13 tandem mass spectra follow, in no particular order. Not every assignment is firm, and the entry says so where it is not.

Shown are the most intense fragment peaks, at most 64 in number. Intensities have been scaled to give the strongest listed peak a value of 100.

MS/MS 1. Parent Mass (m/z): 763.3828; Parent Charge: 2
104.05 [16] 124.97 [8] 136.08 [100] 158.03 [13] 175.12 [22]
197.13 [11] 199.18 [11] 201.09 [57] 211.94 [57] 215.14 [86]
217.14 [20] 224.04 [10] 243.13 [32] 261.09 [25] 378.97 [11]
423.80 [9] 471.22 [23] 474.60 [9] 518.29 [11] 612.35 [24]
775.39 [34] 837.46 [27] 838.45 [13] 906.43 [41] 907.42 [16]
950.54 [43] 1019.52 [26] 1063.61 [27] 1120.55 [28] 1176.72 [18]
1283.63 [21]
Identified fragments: 175.12 -> y1; 518.29 -> y4; 775.39 -> y6; 906.43 -> y7; 1019.52 -> y8; 1283.63 -> y10; 243.13 -> b2; 215.14 -> a2; 104.05 -> Imm-M; 136.08 -> Imm-Y
First choice: EIYTLMNE(+14.02)LTER
Posterior probability: 85%
Elemental formula: C66H108N16O23S
Monoisotopic mass: 1524.7494 Da
Mass error: +1.1 ppm
Intensity explained: 46%
Precursor neutral mass: 1524.751 Da

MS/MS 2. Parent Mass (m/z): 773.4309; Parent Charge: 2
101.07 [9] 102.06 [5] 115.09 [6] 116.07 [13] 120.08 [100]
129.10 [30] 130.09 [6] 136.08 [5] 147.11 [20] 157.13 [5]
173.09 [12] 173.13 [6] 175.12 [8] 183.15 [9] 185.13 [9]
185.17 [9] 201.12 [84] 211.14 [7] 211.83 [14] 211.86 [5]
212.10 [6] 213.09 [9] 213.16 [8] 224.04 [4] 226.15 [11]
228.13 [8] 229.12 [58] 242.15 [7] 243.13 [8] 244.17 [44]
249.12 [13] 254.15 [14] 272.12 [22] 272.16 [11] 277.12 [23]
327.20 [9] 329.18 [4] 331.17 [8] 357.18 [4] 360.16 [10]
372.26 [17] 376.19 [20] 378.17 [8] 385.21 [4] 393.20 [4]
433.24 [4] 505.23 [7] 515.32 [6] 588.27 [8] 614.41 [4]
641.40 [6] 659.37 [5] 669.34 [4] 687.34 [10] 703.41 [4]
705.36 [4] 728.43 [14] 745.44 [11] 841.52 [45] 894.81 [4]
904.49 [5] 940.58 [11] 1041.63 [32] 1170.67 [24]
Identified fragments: 147.11 -> y1; 244.17 -> y2; 372.26 -> y3; 515.32 -> y4; 728.43 -> y6; 841.52 -> y7; 940.58 -> y8; 1041.63 -> y9; 1170.67 -> y10; 659.37 -> y11²⁺; 229.12 -> b2; 376.19 -> b3; 505.23 -> b4; 129.10 -> y1-H2O; 130.09 -> y1-NH3; 226.15 -> y2-H2O; 588.27 -> b5-H2O; 687.34 -> b6-H2O; 201.12 -> a2; 185.17 -> int(VL-CO); 213.16 -> int(VL); 228.13 -> int(LN); 243.13 -> int(VE(+14.02)); 249.12 -> int(FE-CO); 254.15 -> int(E(+14.02)K-H2O); 272.16 -> int(E(+14.02)K); 277.12 -> int(FE); 327.20 -> int(VLN); 357.18 -> int(NVE(+14.02)); 360.16 -> int(FET-H2O); 378.17 -> int(FET); 102.06 -> Imm-E; 120.08 -> Imm-F
First choice: DLFETVLNVE(+14.02)KPK
Posterior probability: 90%
Elemental formula: C71H116N16O22
Monoisotopic mass: 1544.8450 Da
Mass error: +1.4 ppm
Intensity explained: 75%
Precursor neutral mass: 1544.847 Da

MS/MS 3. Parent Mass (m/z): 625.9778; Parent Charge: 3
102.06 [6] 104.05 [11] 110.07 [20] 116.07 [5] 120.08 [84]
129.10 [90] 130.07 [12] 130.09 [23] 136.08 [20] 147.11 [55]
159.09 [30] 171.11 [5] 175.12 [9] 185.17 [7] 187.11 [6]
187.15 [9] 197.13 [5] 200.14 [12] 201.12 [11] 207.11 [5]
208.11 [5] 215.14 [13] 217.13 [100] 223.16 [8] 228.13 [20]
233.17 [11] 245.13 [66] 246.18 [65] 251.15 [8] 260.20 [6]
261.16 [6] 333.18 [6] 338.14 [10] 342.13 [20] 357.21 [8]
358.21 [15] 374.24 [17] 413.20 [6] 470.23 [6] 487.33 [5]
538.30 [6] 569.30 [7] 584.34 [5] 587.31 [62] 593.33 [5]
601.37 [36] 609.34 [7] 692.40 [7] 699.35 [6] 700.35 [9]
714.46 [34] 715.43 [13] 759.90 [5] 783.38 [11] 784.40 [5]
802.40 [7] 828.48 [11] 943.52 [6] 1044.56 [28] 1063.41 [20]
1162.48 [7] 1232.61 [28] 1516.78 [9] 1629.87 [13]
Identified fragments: 147.11 -> y1; 260.20 -> y2; 374.24 -> y3; 487.33 -> y4; 601.37 -> y5; 714.46 -> y6; 1063.41 -> b8; 1162.48 -> b9; 129.10 -> y1-H2O; 130.09 -> y1-NH3; 357.21 -> y3-NH3; 584.34 -> y5-NH3; 102.06 -> Imm-E; 104.05 -> Imm-M; 159.09 -> Imm-W
First choice: MKEDE(+14.02)WDDVININLK
Posterior probability: 25%
Close rivals: MKE(+14.02)DEWDDVININLK, probability 25%; MKEDEWDD(+14.02)VININLK, probability 10%; MKEDEWD(+14.02)DVININLK, probability 10%
Precursor neutral mass: 1874.912 Da

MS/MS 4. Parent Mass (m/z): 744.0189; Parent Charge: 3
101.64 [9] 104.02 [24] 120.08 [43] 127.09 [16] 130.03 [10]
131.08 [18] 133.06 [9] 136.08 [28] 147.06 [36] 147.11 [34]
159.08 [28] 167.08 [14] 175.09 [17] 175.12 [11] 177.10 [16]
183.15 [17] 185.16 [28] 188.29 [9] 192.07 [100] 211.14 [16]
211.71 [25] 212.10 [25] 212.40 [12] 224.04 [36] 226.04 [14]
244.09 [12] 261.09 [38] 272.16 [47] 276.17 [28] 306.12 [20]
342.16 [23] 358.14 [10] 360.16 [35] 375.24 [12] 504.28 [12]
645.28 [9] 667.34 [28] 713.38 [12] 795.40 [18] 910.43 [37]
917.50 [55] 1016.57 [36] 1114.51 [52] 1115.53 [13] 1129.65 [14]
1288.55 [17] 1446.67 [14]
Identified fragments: 175.12 -> y1; 276.17 -> y2; 375.24 -> y3; 504.28 -> y4; 667.34 -> y5; 795.40 -> y6; 910.43 -> y7; 1114.51 -> y9; 1288.55 -> y10; 159.08 -> b2; 272.16 -> b3; 713.38 -> b7; 131.08 -> a2; 1115.53 -> precursor²⁺; 120.08 -> Imm-F; 136.08 -> Imm-Y
First choice: SALVENVASAC[+71.0371]GFDQYEVTR
Posterior probability: 90%
Precursor neutral mass: 2229.035 Da

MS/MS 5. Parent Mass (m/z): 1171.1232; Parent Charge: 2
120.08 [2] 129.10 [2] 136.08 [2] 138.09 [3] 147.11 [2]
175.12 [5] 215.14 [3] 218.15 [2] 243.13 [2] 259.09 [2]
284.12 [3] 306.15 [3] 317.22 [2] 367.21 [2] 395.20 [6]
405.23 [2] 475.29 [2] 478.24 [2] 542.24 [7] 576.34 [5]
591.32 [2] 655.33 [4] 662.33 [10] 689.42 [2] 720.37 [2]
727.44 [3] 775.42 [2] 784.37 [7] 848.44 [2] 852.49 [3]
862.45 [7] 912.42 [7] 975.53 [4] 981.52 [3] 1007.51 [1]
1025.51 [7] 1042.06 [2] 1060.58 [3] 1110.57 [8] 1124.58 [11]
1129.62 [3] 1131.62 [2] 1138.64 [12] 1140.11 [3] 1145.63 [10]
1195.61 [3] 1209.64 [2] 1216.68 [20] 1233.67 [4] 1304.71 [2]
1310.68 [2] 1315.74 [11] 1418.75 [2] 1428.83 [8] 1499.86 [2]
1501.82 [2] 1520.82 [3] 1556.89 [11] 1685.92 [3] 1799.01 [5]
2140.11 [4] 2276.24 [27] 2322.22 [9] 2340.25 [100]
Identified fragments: 175.12 -> y1; 306.15 -> y2; 405.23 -> y3; 662.33 -> y6; 775.42 -> y7; 862.45 -> y8; 975.53 -> y9; 1145.63 -> y11; 1216.68 -> y12; 1315.74 -> y13; 1428.83 -> y14; 1499.86 -> y15; 1556.89 -> y16; 1685.92 -> y17; 1799.01 -> y18; 1042.06 -> y20²⁺; 2140.11 -> y21; 395.20 -> b4; 542.24 -> b5; 655.33 -> b6; 784.37 -> b7; 912.42 -> b9; 1025.51 -> b10; 1124.58 -> b11; 1195.61 -> b12; 478.24 -> b5-CH4SO; 591.32 -> b6-CH4SO; 720.37 -> b7-CH4SO; 1007.51 -> b10-H2O; 1060.58 -> b11-CH4SO; 1131.62 -> b12-CH4SO; 367.21 -> a4; 2340.25 -> precursor; 215.14 -> int(LE-CO); 243.13 -> int(LE)
First choice: ISGHM(+15.99)LEGALVAGLLSIGAEVMR at M+1
Posterior probability: 99%
Elemental formula: C101H174N28O31S2
Monoisotopic mass: 2339.2341 Da
Intensity explained: 70%
Precursor neutral mass: 2340.232 Da (M+1 peak)

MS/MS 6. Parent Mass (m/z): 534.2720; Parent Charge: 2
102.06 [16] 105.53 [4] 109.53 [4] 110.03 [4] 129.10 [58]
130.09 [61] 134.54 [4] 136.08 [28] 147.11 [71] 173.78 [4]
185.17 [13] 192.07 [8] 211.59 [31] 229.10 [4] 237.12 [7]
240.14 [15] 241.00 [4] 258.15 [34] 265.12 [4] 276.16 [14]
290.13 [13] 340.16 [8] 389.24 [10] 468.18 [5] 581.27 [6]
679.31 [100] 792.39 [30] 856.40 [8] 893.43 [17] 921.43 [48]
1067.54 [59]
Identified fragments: 147.11 -> y1; 276.16 -> y2; 389.24 -> y3; 265.12 -> b2; 679.31 -> b5; 340.16 -> b5²⁺; 792.39 -> b6; 921.43 -> b7; 129.10 -> y1-H2O; 130.09 -> y1-NH3; 258.15 -> y2-H2O; 237.12 -> a2; 893.43 -> a7; 1067.54 -> precursor; 102.06 -> Imm-E; 136.08 -> Imm-Y
First choice: YTRE(+14.02)DIEK
Posterior probability: 40%
Close rivals: YTR(+14.02)EDIEK, probability 30%; YTRED(+14.02)IEK, probability 20%
Precursor neutral mass: 1066.529 Da

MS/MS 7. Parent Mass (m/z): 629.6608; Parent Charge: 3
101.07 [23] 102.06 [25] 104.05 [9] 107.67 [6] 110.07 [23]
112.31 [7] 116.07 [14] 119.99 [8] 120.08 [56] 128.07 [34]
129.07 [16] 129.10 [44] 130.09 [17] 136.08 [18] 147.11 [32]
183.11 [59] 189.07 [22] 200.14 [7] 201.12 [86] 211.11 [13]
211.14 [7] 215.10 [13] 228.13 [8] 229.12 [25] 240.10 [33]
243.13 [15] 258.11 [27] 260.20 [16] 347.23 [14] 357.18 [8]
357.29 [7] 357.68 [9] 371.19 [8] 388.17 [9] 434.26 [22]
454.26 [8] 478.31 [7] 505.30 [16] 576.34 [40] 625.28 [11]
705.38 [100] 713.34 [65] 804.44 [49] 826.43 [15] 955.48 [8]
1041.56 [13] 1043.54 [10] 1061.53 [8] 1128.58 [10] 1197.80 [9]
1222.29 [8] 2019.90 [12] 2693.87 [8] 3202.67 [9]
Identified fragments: 147.11 -> y1; 260.20 -> y2; 347.23 -> y3; 434.26 -> y4; 505.30 -> y5; 576.34 -> y6; 705.38 -> y7; 804.44 -> y8; 1061.53 -> y10; 371.19 -> b3; 713.34 -> b6; 826.43 -> b7; 955.48 -> b8; 129.10 -> y1-H2O; 130.09 -> y1-NH3; 1043.54 -> y10-H2O; 625.28 -> b5-NH3; 101.07 -> a1; 357.18 -> int(EQV); 102.06 -> Imm-E
First choice: QLEQE(+14.02)ALEQVEAASSLK
Posterior probability: 75%
Close rivals: QLE(+14.02)QEALEQVEAASSLK, probability 5%
Precursor neutral mass: 1885.961 Da

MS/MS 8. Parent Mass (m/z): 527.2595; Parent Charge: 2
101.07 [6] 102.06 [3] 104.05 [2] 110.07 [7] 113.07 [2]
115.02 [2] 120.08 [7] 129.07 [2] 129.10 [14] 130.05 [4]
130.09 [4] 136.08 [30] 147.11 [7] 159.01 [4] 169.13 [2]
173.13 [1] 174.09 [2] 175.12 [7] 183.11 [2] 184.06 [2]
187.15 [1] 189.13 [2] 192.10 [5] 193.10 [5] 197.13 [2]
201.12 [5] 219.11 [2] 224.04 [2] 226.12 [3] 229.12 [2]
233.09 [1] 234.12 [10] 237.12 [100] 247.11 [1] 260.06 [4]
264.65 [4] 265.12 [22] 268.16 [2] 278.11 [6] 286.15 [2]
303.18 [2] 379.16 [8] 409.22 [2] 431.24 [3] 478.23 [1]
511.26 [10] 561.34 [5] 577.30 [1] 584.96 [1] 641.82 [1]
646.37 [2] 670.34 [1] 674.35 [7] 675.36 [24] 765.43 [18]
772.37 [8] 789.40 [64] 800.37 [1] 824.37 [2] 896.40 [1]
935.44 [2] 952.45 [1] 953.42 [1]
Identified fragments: 189.13 -> y1; 303.18 -> y2; 431.24 -> y3; 264.65 -> y4²⁺; 675.36 -> y5; 789.40 -> y6; 265.12 -> b2; 379.16 -> b3; 286.15 -> y2-NH3; 511.26 -> y4-NH3; 772.37 -> y6-NH3; 935.44 -> y7-NH3; 247.11 -> b2-H2O; 237.12 -> a2; 226.12 -> int(PQ); 278.11 -> int(YN); 101.07 -> Imm-Q; 120.08 -> Imm-F; 136.08 -> Imm-Y
First choice: TYNFPQNR(+14.02)
Posterior probability: 85%
Elemental formula: C47H68N14O14
Monoisotopic mass: 1052.5039 Da
Mass error: +0.5 ppm
Intensity explained: 66%
Precursor neutral mass: 1052.504 Da

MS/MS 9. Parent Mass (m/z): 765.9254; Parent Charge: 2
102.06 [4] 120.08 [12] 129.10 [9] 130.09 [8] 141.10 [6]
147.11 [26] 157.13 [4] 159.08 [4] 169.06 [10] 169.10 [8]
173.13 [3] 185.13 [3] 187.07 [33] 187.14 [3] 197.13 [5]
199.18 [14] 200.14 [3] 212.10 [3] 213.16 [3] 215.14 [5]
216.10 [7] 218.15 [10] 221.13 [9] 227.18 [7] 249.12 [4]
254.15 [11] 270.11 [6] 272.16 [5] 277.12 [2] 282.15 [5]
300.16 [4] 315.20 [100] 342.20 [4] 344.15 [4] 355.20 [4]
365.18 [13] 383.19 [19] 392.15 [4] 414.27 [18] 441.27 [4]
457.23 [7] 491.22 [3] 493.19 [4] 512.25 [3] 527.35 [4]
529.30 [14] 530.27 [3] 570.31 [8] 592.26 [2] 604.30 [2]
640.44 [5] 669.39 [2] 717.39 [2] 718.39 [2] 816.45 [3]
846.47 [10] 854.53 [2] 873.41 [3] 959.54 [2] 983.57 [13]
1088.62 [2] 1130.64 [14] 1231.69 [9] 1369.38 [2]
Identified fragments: -
First choice: unassigned
Precursor neutral mass: 1529.836 Da

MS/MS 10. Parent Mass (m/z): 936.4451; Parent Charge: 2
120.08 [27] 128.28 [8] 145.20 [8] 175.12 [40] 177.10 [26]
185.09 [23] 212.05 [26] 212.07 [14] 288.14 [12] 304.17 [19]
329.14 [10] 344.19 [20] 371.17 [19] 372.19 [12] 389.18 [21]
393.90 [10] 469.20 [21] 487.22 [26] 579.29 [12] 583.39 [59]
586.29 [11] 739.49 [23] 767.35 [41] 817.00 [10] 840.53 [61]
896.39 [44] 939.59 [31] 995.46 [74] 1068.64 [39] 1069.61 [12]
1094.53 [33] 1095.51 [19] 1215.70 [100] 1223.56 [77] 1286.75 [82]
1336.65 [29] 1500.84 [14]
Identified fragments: -
First choice: no peptide assigned
Precursor neutral mass: 1870.876 Da

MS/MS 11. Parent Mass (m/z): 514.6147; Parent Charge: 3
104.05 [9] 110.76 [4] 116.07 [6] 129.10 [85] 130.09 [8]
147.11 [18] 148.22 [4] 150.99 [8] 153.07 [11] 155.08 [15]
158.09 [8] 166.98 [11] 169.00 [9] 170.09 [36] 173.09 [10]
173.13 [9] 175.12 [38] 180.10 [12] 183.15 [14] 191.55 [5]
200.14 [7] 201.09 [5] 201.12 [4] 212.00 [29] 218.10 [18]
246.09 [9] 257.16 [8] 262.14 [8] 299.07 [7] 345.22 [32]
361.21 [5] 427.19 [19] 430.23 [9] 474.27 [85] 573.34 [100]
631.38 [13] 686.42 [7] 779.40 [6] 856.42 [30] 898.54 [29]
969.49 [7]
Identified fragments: 175.12 -> y1; 345.22 -> y3; 474.27 -> y4; 573.34 -> y5; 686.42 -> y6; 430.23 -> b4; 856.42 -> b9; 969.49 -> b10; 158.09 -> y1-NH3; 257.16 -> y2-NH3; 155.08 -> int(PG); 173.09 -> int(GE(+14.02)-CO); 201.09 -> int(GE(+14.02)); 427.19 -> int(PGTGN)
First choice: TKGE(+14.02)PGTGNIVEAVR
Posterior probability: 35%
Precursor neutral mass: 1540.822 Da

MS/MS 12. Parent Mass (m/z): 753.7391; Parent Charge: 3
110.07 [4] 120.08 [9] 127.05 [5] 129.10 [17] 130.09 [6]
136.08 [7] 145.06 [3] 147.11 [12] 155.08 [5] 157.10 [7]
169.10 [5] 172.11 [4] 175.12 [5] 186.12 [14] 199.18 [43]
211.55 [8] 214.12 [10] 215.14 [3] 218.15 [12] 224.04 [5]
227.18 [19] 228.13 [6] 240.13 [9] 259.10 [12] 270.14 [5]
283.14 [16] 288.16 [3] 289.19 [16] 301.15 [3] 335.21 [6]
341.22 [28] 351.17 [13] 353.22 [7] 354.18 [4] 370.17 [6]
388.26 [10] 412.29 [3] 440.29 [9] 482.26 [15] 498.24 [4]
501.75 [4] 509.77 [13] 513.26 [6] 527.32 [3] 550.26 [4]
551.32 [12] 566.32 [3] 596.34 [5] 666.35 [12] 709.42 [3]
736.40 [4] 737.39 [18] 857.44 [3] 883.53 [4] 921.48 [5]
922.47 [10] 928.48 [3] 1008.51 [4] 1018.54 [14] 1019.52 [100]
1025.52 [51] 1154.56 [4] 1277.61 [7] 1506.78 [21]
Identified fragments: 147.11 -> y1; 218.15 -> y2; 289.19 -> y3; 388.26 -> y4; 551.32 -> y5; 666.35 -> y6; 737.39 -> y7; 922.47 -> y9; 1019.52 -> y10; 1277.61 -> y13; 227.18 -> b2; 341.22 -> b3; 440.29 -> b4; 527.32 -> b5; 883.53 -> b9; 129.10 -> y1-H2O; 130.09 -> y1-NH3; 501.75 -> y10-NH3²⁺; 1008.51 -> y21-NH3²⁺; 596.34 -> b6-H2O; 709.42 -> b7-H2O; 199.18 -> a2; 412.29 -> a4; 127.05 -> int(SG-H2O); 145.06 -> int(SG); 155.08 -> int(PG); 157.10 -> int(VG); 186.12 -> int(NV-CO); 214.12 -> int(NV); 228.13 -> int(IN); 259.10 -> int(SGN); 270.14 -> int(SSI-H2O); 283.14 -> int(PGQ); 288.16 -> int(SSI); 301.15 -> int(NVS); 354.18 -> int(PGQA); 136.08 -> Imm-Y
First choice: IINVSSIVGVSGNPGQAN(+0.98)YVAAK
Posterior probability: 95%
Elemental formula: C99H163N27O33
Monoisotopic mass: 2258.1907 Da
Mass error: +2.1 ppm
Intensity explained: 66%
Precursor neutral mass: 2258.195 Da

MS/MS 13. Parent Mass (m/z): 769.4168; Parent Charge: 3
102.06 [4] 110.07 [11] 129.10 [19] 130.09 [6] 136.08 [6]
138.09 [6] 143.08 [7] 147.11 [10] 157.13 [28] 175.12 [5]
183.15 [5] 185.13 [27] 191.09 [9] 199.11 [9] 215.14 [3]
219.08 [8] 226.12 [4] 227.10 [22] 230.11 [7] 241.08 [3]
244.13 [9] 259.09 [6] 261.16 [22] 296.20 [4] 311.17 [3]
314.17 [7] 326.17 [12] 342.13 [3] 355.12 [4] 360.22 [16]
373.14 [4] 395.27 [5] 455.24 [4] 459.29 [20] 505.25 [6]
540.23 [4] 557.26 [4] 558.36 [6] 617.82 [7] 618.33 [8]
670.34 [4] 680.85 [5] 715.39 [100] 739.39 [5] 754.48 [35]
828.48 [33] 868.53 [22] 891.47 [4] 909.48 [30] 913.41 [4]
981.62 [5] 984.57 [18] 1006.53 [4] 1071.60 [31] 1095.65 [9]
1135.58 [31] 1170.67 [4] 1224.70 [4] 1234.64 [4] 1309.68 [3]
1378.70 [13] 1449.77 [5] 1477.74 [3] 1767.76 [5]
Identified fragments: 175.12 -> y1; 505.25 -> y4; 618.33 -> y5; 715.39 -> y6; 828.48 -> y7; 984.57 -> y9; 1071.60 -> y10; 1170.67 -> y11; 909.48 -> b9; 455.24 -> b9²⁺; 1006.53 -> b10; 1135.58 -> b11; 1234.64 -> b12; 617.82 -> b12²⁺; 1378.70 -> b14; 739.39 -> b15²⁺; 891.47 -> b9-H2O; 680.85 -> b14-H2O²⁺; 199.11 -> int(PE-CO); 215.14 -> int(TL); 226.12 -> int(VSG-H2O); 227.10 -> int(PE); 244.13 -> int(VSG); 326.17 -> int(LDP); 342.13 -> int(DPE); 102.06 -> Imm-E; 110.07 -> Imm-H
First choice: KVGHTGTLDPEVSGVLPIC[+71.0371]VGR at M+1
Posterior probability: 90%
Precursor neutral mass: 2305.229 Da (M+1 peak)

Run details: The sample originates from Bacillus subtilis subsp. subtilis str. 168. Digestion protease: trypsin. The mass spectrometer was Q Exactive.